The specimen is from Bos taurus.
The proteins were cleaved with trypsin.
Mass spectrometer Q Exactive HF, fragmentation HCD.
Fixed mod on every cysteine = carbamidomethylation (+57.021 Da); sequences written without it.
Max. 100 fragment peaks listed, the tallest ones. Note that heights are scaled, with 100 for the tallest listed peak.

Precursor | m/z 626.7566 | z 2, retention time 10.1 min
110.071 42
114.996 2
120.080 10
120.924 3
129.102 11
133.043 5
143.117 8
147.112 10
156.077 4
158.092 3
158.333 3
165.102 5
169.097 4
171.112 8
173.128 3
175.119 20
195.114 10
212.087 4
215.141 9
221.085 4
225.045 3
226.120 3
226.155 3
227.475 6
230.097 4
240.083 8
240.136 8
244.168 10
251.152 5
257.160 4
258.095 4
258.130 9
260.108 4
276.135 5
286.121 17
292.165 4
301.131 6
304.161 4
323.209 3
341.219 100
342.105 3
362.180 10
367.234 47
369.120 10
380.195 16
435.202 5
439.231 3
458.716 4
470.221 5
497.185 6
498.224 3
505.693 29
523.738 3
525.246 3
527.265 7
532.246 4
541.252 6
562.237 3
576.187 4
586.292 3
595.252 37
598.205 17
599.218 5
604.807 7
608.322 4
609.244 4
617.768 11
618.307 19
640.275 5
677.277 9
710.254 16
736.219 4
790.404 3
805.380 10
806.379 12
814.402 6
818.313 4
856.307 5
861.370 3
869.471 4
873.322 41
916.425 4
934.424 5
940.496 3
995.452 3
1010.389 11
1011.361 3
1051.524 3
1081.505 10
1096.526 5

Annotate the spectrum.
mz,ion
147.112,y1
435.202,y3
710.254,y5
873.322,y6
1010.389,y7
505.693,y7++
562.237,y8++
380.195,b3
818.313,b6
129.102,y1-H2O
257.160,y2-H2O
856.307,y6-NH3
497.185,y7-NH3++
362.180,b3-H2O
525.246,b4-H2O
640.275,b5-H2O
215.141,a2
576.187,internal-HYDC
110.071,immonium H
133.043,immonium C(cam)

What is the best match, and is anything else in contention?
ELHYDCCQK
Conf.: near certain

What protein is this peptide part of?
CD59 glycoprotein (CD59, Q32PA1), residues 82 to 90.

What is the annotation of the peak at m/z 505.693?
m/z 505.693: y7++, the last 7 residues (HYDCCQK), charge 2+.